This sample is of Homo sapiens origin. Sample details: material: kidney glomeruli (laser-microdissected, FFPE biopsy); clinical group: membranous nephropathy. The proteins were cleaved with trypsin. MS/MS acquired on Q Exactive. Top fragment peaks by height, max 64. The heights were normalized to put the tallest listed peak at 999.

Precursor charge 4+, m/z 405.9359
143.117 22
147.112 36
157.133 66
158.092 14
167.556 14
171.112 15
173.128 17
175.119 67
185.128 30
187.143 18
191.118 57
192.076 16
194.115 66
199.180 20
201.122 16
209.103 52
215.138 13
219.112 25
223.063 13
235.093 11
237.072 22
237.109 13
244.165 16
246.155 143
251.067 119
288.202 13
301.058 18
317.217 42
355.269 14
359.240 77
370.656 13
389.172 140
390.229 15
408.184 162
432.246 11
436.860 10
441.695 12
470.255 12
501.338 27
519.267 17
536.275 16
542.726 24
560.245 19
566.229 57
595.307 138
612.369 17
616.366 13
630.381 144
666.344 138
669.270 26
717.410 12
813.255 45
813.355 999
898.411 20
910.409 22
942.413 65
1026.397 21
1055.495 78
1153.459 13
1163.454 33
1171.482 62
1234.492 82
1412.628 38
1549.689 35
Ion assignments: none made
Leading candidate: unknown
Observed mass: 1619.714 Da